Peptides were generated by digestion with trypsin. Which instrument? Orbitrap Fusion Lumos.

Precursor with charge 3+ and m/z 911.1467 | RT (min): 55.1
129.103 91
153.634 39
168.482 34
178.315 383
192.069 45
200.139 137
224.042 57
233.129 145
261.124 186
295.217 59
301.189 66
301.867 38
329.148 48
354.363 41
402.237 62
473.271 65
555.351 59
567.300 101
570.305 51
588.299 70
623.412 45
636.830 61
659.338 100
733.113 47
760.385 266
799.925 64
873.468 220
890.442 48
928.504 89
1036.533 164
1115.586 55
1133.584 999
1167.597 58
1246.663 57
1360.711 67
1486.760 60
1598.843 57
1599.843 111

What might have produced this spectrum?
  AKIELSSAQQTDVNLPYITADATGPK	high, 99%

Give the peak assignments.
{"y11": 1133.584, "y8": 760.385, "y9": 873.468, "int. PY": 261.124, "y10": 1036.533, "int. PY-CO": 233.129, "b2": 200.139, "y11^2": 567.300, "y7": 659.338, "y1-H2O": 129.103, "b9": 928.504, "y6": 588.299, "y13": 1360.711, "y3": 301.189, "y5": 473.271, "b15^2": 799.925, "y4": 402.237, "b12^2": 636.830, "b3-H2O": 295.217, "b5": 555.351, "b15": 1598.843, "y12": 1246.663, "y11-H2O": 1115.586, "b11-H2O^2": 570.305, "int. DVN": 329.148}

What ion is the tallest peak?
The peak at m/z 1133.584 is y11: the last 11 residues (PYITADATGPK), charge 1+.

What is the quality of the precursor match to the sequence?
Calculation gives m/z 911.1431, hence an error of +3.9 ppm.